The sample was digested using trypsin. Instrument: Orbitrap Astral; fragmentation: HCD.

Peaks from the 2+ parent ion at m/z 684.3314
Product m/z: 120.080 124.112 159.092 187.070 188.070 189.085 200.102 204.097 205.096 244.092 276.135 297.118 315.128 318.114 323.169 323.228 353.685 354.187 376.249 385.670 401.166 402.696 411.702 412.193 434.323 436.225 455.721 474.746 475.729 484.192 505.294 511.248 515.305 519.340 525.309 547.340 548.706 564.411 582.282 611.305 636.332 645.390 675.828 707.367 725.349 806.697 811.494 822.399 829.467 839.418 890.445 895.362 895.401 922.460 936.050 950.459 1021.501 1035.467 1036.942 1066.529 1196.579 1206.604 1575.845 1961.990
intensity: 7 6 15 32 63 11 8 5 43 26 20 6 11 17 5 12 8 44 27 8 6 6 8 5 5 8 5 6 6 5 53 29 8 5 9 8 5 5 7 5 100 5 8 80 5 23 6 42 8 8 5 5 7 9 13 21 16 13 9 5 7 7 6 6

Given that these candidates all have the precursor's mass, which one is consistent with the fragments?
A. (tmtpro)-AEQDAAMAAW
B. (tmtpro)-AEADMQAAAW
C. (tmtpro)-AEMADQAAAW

It is C, (tmtpro)-AEMADQAAAW.

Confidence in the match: 0.99
Labelled peaks: 159.092 imm(W); 187.070 internal-AD; 200.102 internal-QA; 205.096 y1; 244.092 internal-DQ; 276.135 y2; 315.128 internal-ADQ; 318.114 internal-MAD; 376.249 b1; 505.294 b2; 636.332 b3; 675.828 p-NH3^2; 707.367 b4; 822.399 b5; 922.460 a6; 950.459 b6; 1021.501 b7